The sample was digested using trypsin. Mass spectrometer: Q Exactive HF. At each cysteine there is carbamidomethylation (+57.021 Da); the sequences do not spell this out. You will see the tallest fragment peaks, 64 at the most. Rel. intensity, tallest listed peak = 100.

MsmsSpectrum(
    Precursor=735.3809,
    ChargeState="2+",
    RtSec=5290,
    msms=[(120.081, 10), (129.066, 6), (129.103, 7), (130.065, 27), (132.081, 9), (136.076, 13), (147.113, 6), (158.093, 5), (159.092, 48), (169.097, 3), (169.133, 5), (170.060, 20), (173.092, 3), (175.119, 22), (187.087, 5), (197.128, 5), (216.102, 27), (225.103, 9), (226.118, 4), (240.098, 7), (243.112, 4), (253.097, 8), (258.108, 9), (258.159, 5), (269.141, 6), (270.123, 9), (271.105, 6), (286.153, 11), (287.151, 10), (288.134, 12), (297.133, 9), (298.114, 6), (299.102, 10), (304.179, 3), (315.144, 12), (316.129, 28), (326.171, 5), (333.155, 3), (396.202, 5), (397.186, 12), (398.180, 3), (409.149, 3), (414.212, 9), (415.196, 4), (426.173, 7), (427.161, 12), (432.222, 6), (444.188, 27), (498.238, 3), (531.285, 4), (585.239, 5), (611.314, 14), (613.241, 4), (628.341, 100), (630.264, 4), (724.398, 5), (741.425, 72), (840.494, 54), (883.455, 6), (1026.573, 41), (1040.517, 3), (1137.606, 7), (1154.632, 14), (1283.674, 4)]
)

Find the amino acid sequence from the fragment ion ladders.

The neutral mass of the precursor (m/z 735.3809, 2+) is 1468.747 Da.

y ladder from the C-terminus, baseline water + proton = 19.018:
y1 175.119: +156.101 = R
y3 432.222: +257.103 = maybe A + W, or C(+57.02) + P, or E + Q; order not shown
y4 531.285: +99.063 = V
y5 628.341: +97.056 = P
y6 741.425: +113.084 = L/I
y7 840.494: +99.069 = V
y8 1026.573: +186.079 = W
y9 1154.632: +128.059 = Q
y10 1283.674: +129.042 = E
Step from the last y ion to MH+: 186.08 = W

b ladder, read from the N-terminal end, beginning with a proton (1.007):
b2 316.129: +315.122 = maybe E + W; order not shown
b3 444.188: +128.059 = Q
b4 630.264: +186.076 = W

These steps get as far as WEQWVLPV<257.103>R, leaving the gaps open. L = Leu or Ile.

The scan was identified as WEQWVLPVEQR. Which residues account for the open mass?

EQ weighs 257.101, for the gap of 257.103.
Peptide mass: 1468.746 Da (calculated).

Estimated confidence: almost certain
Explained peaks:
y5	628.341
y6	741.425
y7	840.494
immonium W	159.092
y8	1026.573
b2	316.129
b3	444.188
y1	175.119
y5-NH3	611.314
y9	1154.632
int. QW	315.144
b3-NH3	427.161
a2	288.134
y2-NH3	286.153
int. QW-CO	287.151
y3-H2O	414.212
int. EQ	258.108
int. EQ-H2O	240.098
y9-NH3	1137.606
b3-H2O	426.173
y3	432.222
int. PV	197.128
y6-NH3	724.398
int. PVE	326.171
y1-NH3	158.093
int. PV-CO	169.133
b4	630.264
y10	1283.674
b4-NH3	613.241
y3-NH3	415.196
y4	531.285